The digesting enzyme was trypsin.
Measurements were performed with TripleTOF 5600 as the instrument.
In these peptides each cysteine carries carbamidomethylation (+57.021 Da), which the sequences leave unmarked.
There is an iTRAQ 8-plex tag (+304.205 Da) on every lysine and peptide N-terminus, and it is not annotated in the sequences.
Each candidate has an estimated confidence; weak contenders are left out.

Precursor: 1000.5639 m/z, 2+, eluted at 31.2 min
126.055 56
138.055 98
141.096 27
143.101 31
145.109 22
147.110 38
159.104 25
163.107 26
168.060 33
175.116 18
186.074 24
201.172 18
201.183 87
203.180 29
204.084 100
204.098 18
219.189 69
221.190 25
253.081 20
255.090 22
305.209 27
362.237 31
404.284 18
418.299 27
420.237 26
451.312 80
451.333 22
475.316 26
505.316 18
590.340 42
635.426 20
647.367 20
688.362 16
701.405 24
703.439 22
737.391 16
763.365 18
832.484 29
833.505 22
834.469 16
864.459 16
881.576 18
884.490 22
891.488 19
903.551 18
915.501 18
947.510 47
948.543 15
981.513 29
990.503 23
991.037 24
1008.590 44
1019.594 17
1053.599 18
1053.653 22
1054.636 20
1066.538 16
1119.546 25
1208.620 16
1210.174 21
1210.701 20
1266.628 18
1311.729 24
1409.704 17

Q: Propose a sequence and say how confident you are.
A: GLDLEN[+0.9840]GDFVAIK
P(correct): 0.98
Alternative assignments: none

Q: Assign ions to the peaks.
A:
362.237 → b(1)
451.312 → y(1)
475.316 → b(2)
590.340 → b(3)
703.439 → b(4)
832.484 → b(5)
881.576 → y(5)
947.510 → b(6)
1119.546 → b(8)
1266.628 → b(9)

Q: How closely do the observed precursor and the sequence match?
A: By calculation the m/z is 1000.5616, which means an error of +2.3 ppm.

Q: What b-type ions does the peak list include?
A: b1, b2, b3, b4, b5, b6, b8 and b9.